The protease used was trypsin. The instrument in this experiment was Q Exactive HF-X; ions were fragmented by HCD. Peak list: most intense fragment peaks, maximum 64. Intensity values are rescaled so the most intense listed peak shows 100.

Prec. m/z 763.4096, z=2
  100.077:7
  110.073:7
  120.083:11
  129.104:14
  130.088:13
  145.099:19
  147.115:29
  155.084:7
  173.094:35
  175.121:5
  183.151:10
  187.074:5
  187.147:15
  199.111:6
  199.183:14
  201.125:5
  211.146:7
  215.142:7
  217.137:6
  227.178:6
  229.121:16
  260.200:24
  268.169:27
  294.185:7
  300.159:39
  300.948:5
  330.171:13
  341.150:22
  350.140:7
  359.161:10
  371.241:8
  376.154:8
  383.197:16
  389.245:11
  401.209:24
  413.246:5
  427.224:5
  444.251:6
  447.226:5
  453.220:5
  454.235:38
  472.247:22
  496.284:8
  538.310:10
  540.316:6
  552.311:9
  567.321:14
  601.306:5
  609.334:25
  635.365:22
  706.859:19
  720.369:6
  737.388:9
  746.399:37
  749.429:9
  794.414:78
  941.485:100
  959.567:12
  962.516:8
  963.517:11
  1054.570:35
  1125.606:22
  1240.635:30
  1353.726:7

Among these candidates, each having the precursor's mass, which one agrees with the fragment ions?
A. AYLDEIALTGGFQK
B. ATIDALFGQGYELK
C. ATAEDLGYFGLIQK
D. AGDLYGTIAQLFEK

B, i.e. ATIDALFGQGYELK. Ion types: b and y; matched: 1 for A, 15 for B, 3 for C and 1 for D.

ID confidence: very strong
Matched peaks: {"immonium F": 120.083, "y1-H2O": 129.104, "y1-NH3": 130.088, "a2": 145.099, "y1": 147.115, "b2-H2O": 155.084, "b2": 173.094, "DA internal": 187.074, "TI-CO internal": 187.147, "ID-CO internal": 201.125, "TI internal": 215.142, "ID internal": 229.121, "y2": 260.200, "b3-H2O": 268.169, "IDA internal": 300.159, "TID internal": 330.171, "GYE internal": 350.140, "b4-H2O": 383.197, "y3": 389.245, "b4": 401.209, "IDAL internal": 413.246, "a5": 444.251, "DALF internal": 447.226, "b5-H2O": 454.235, "b5": 472.247, "y4": 552.311, "b6-H2O": 567.321, "y5": 609.334, "y6-NH3": 720.369, "y6": 737.388, "y7": 794.414, "y8": 941.485, "y9": 1054.570, "y10": 1125.606, "y11": 1240.635, "y12": 1353.726}